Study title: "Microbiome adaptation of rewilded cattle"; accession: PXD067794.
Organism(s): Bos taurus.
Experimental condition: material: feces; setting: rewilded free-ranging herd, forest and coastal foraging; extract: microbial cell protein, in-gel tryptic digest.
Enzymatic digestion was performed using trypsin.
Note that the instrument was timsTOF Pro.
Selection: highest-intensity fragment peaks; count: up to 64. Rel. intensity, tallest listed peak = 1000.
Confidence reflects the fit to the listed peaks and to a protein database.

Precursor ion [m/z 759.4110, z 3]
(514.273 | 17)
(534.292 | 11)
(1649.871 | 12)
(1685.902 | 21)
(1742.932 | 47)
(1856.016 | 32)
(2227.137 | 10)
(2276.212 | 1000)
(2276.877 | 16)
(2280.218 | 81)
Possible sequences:
* YSAVLGPERPSHLLELPGGQR - 90%
PTMs: none; Theoretical neutral mass: 2275.2073 Da; Bonds covered: 5 of 20; Source protein: Protein-arginine deiminase type-4 (PADI4, E1BCN3); Taxon: Bos taurus; Neutral mass: 2275.211 Da
Peak annotations: y5 514.273 | b5 534.292 | b15 1649.871 | y15 1685.902 | y16 1742.932 | y17 1856.016 | precursor 2276.212